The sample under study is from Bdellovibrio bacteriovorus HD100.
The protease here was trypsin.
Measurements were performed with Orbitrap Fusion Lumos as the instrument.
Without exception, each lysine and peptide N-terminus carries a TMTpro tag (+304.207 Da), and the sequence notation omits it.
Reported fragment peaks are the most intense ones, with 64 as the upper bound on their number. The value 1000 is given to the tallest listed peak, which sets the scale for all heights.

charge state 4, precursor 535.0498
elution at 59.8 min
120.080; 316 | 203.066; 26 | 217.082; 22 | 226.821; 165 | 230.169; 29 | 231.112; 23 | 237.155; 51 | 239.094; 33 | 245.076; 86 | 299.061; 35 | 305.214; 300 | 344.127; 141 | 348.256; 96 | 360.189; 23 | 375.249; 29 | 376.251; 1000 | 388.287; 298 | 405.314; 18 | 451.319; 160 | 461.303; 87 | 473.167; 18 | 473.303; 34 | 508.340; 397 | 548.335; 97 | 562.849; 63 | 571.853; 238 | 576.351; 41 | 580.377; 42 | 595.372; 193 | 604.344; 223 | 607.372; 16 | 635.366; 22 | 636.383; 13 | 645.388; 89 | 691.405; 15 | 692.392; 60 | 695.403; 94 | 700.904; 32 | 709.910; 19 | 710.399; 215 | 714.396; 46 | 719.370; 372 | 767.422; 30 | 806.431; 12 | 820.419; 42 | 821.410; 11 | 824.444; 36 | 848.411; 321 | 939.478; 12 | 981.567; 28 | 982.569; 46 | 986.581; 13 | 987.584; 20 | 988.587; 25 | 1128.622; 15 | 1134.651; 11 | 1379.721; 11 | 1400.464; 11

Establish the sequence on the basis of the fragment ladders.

The neutral mass is 2136.170 Da for the 4+ precursor at m/z 535.0498.

From the C-terminus, the y series, with water plus one proton (19.018) as its origin:
y1 451.319: +432.301 = K(+304.21)
y2 508.340: +57.021 = G
y3 595.372: +87.032 = S
y4 710.399: +115.027 = D
Delta mass, final y ion to intact peptide (MH+): 1426.78 = an unread stretch

The b ladder begins at 1.007 (a proton) and is read from the N-terminus:
b1 376.251: +375.244 = A with the terminal +304.21
b2 473.303: +97.052 = P
b3 604.344: +131.041 = M
b4 719.370: +115.026 = D
b5 848.411: +129.041 = E

Between the cleavages of b 848.411 and y 710.399, by the precursor mass: 579.37 = maybe F + K(+304.21); order not shown

Partial sequence: APMDE<579.37>DSGK.

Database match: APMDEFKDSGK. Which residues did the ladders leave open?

- FK[+304.2071]: calculated 579.371, observed 579.37
The whole peptide comes to 2136.171 Da, against 2136.170 measured.

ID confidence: almost certain
Fragment assignments: 120.080: imm F, 203.066: internal DS, 217.082: internal DE-CO, 245.076: internal DE, 305.214: intact tag, 344.127: internal PMD, 348.256: a(1), 376.251: b(1), 451.319: y(1), 473.167: internal PMDE, 473.303: b(2), 508.340: y(2), 548.335: internal KD, 562.849: y(5)-H2O^2, 571.853: y(5)^2, 576.351: a(3), 580.377: internal FK, 595.372: y(3), 604.344: b(3), 635.366: internal KDS, 636.383: y(6)-H2O^2, 645.388: y(6)^2, 692.392: y(4)-H2O, 695.403: internal FKD, 700.904: y(7)-H2O^2, 709.910: y(7)^2, 710.399: y(4), 714.396: b(7)^2, 719.370: b(4), 767.422: y(8)^2, 820.419: a(5), 824.444: internal DEFK, 848.411: b(5)